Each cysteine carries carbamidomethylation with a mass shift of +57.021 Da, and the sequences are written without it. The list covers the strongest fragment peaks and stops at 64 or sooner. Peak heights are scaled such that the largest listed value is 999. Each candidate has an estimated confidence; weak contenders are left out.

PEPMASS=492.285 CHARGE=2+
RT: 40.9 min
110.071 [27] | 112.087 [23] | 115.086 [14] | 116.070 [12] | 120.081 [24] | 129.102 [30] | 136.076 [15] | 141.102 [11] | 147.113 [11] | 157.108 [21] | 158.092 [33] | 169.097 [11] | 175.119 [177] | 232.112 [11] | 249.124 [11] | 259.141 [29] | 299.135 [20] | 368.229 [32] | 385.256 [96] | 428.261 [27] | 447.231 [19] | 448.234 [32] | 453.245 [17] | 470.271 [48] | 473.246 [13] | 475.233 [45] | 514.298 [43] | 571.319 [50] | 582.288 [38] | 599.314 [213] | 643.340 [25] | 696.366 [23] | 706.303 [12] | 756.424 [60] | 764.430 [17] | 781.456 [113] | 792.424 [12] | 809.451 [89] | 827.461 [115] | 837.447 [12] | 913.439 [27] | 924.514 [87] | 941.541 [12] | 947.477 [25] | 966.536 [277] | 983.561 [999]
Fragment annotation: 175.119 = y1 +R; 385.256 = y3 +PL; 514.298 = y4 +E; 643.340 = y5 +E; 756.424 = y6 +L; 827.461 = y7 +A; 470.271 = b4; 599.314 = b5 +E; 696.366 = b6 +P; 809.451 = b7 +L; 157.108 = y1-H2O; 158.092 = y1-NH3; 368.229 = y3-NH3; 453.245 = b4-NH3; 582.288 = b5-NH3; 792.424 = b7-NH3; 571.319 = a5; 781.456 = a7; 983.561 = precursor; 112.087 = immonium R-NH3
ID: RALEEPLR
Estimated probability: 99%
Elemental formula: C42H74N14O13
Backbone bonds with an ion: 7 of 7
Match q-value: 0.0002
Measured neutral mass: 982.555 Da
Specificity: one end was not made by the enzyme
Stretches of unproven order: none

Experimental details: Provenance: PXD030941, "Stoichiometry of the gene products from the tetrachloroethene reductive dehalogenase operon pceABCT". For digestion, trypsin was used. Spectra were acquired on Orbitrap Exploris 480.